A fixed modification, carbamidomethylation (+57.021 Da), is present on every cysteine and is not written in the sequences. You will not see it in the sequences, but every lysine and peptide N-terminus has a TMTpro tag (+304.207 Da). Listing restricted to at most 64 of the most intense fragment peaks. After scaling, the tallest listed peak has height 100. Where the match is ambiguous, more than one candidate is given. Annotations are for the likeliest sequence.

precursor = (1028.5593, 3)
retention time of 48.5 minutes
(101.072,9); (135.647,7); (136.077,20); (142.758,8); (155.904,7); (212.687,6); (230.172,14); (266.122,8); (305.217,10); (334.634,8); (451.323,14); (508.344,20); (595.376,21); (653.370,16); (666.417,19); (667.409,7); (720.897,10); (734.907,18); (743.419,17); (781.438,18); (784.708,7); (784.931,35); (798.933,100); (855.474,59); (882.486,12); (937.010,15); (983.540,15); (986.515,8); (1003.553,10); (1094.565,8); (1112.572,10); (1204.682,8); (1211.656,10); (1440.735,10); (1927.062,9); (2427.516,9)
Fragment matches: 451.323 is y1 +K, 508.344 is y2 +G, 595.376 is y3 +S, 666.417 is y4 +A, 781.438 is y5 +D, 882.486 is y6 +T, 983.540 is y7 +T, 1112.572 is y8 +E, 1211.656 is y9 +V, 1204.682 is b8, 653.370 is b9++ +T, 734.907 is b10++ +Y, 798.933 is b11++ +Q, 855.474 is b12++ +L, 937.010 is b13++ +Y, 1094.565 is y8-H2O, 1003.553 is b6-NH3, 101.072 is immonium Q, 136.077 is immonium Y, 305.217 is tag ion
Assignment: TLDRETIATYQLYVETTDASGK 99%
Monoisotopic mass: 3082.6320 Da
Error: +7.8 ppm
Intensity explained: 71%
Measured neutral mass: 3082.656 Da
Order not fixed by the main ion series: T1-A8

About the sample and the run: Derived from Mus musculus. Recorded for this sample: material: medial prefrontal cortex. Proteins were digested with trypsin. The instrument used was Orbitrap Fusion Lumos.